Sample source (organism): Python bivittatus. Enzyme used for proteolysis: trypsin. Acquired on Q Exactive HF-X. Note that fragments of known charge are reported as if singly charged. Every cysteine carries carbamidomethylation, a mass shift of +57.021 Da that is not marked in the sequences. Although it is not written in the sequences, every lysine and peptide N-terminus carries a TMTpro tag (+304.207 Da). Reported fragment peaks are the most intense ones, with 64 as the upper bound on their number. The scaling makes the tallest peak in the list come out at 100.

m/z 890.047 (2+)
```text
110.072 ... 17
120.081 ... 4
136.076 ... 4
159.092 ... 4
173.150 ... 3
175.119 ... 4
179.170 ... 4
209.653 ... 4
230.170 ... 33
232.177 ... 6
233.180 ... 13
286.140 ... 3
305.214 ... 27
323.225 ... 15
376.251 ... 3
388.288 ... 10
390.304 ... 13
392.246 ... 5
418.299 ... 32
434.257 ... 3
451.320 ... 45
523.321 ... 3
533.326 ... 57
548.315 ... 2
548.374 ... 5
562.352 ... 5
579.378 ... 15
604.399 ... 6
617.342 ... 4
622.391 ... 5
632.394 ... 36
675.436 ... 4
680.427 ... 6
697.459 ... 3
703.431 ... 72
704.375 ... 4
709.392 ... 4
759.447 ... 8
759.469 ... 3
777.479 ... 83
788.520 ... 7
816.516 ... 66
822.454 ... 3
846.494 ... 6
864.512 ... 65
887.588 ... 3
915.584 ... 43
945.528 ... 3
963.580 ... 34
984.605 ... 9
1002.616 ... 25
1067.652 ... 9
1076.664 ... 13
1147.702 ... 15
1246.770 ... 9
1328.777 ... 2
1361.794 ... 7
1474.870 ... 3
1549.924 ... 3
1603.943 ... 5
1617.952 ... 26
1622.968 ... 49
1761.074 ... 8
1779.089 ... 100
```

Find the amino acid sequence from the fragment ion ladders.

The neutral mass is 1778.079 Da for the 2+ precursor at m/z 890.047.

Beginning at water plus a proton (19.018), read the y ions from the C-terminus:
y1 451.320: +432.302 = K(+304.21)
y2 579.378: +128.058 = Q
y3 680.427: +101.049 = T
y4 777.479: +97.052 = P
y5 864.512: +87.033 = S
y6 963.580: +99.068 = V
y7 1076.664: +113.084 = L/I
y8 1147.702: +71.038 = A
y9 1246.770: +99.068 = V
y10 1361.794: +115.024 = D
From the last y ion to the intact peptide (MH+): 417.29 = L/I with the terminal +304.21

b ions: N-terminus first, starting mass one proton (1.007):
b1 418.299: +417.292 = L/I with the terminal +304.21
b2 533.326: +115.027 = D
b3 632.394: +99.068 = V
b4 703.431: +71.037 = A
b5 816.516: +113.085 = L/I
b6 915.584: +99.068 = V
b7 1002.616: +87.032 = S
b ion 1328.777: +326.161 = a gap that this step does not resolve
Mass difference, last b ion to MH+ minus H2O: 432.30 = K(+304.21)

Peptide match LDVAIVSPTQK; calc. mass 1778.080 Da. Note that the steps do not separate L from I.

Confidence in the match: very high, 99%
Ion assignments: 286.14 (int(DVA)), 305.21 (intact tag), 390.30 (a1), 418.30 (b1), 451.32 (y1), 533.33 (b2), 562.35 (y2-17), 579.38 (y2), 604.40 (a3), 632.39 (b3), 675.44 (a4), 680.43 (y3), 703.43 (b4), 759.47 (y4-18), 777.48 (y4), 788.52 (a5), 816.52 (b5), 846.49 (y5-18), 864.51 (y5), 887.59 (a6), 915.58 (b6), 963.58 (y6), 984.61 (b7-18), 1002.62 (b7), 1076.66 (y7), 1147.70 (y8), 1246.77 (y9), 1328.78 (b10), 1361.79 (y10), 1779.09 (precursor)